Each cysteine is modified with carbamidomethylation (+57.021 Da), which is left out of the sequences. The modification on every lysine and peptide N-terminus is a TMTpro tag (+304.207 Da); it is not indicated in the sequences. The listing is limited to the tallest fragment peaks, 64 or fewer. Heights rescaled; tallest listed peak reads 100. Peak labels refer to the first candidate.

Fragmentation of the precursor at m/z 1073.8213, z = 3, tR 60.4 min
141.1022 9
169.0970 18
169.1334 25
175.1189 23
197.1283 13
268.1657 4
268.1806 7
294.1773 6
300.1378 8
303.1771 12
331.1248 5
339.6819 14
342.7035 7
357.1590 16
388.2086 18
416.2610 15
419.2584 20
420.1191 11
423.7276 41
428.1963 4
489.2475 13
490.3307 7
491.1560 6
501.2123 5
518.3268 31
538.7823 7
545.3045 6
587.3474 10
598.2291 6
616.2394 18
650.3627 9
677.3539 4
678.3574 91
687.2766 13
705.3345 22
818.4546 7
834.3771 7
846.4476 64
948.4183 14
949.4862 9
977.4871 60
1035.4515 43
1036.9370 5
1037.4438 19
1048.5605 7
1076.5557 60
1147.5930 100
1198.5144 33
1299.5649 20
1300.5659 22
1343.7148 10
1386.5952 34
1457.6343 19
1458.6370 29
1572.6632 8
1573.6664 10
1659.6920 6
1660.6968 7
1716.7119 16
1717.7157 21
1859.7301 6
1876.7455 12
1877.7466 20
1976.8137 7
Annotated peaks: 141.1022 = internal PA-CO, 169.0970 = internal PA, 169.1334 = internal PV-CO, 175.1189 = y_1, 197.1283 = internal PV, 268.1657 = internal VAP, 300.1378 = internal PAM, 303.1771 = y_2, 331.1248 = internal SNE, 357.1590 = internal VCP, 416.2610 = y_3, 419.2584 = b_1, 420.1191 = internal CGSD, 428.1963 = internal VCPA, 490.3307 = a_2, 491.1560 = internal SNEC, 501.2123 = internal PVCGS, 518.3268 = b_2, 545.3045 = y_4, 616.2394 = internal PVCGSD, 650.3627 = a_3, 678.3574 = b_3, 705.3345 = y_5, 818.4546 = a_5, 834.3771 = y_6, 846.4476 = b_5, 948.4183 = y_7, 949.4862 = a_6, 977.4871 = b_6, 1035.4515 = y_8, 1036.9370 = y_18(2+), 1048.5605 = a_7, 1076.5557 = b_7, 1147.5930 = b_8, 1198.5144 = y_9, 1299.5649 = y_10, 1300.5659 = y_10+i, 1343.7148 = b_10, 1386.5952 = y_11, 1457.6343 = y_12, 1458.6370 = y_12+i, 1572.6632 = y_13, 1573.6664 = y_13+i, 1659.6920 = y_14, 1660.6968 = y_14+i, 1716.7119 = y_15, 1717.7157 = y_15+i, 1859.7301 = y_16-NH3, 1876.7455 = y_16, 1877.7466 = y_16+i
Candidate: NVCPAMVAPVCGSDASTYSNECELQR
Conf.: 99%
Mods: only the fixed ones
Error: -0.1 ppm
Cleavages seen: 23 of 25
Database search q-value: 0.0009
Protein match: Agrin (Agrn, A2ASQ1)
Location: 95-120
Observed mass: 3218.442 Da

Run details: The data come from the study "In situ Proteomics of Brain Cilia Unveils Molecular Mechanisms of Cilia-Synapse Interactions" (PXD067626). The analysed material came from Mus musculus. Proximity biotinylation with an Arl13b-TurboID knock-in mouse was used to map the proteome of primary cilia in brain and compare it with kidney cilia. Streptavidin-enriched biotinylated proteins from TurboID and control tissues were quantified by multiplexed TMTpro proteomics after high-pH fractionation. Sample details: extract: streptavidin-enriched biotinylated proteins; fraction: fraction 4. Protein cleavage by trypsin. The method of fragmentation was HCD.